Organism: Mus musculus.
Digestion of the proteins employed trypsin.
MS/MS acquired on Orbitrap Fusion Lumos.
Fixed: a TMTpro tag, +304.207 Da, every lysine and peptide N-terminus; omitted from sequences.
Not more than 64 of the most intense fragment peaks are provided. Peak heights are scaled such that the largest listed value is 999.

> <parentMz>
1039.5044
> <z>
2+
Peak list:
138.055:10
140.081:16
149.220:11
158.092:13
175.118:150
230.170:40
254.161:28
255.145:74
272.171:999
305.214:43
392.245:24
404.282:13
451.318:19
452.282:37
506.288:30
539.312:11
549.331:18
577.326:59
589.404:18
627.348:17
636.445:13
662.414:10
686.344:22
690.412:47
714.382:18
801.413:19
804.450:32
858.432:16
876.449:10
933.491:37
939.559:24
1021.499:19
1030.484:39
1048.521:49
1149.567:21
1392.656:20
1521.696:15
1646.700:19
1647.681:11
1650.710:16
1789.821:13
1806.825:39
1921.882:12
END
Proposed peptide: SNALNEDTQDELGDPR - 99%
Molecular formula: C78[13C]7H137N23[15N]2O35; Theoretical neutral mass: 2076.9884 Da; Matched intensity: 82%; Cleavages seen: 12 of 15; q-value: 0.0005; Species: Mus musculus; Neutral mass: 2076.994 Da
Annotation:
  272.171 y2
  175.118 y1
  255.145 y2-NH3
  577.326 b3
  1048.521 b7
  690.412 b4
  305.214 whole tag
  1030.484 y9
  1806.825 b14
  933.491 b6
  804.450 b5
  506.288 b2
  254.161 y2-H2O
  392.245 b1
  686.344 y6
  1149.567 b8
  1392.656 b10
  549.331 a3
  1521.696 b11
  158.092 y1-NH3
  662.414 a4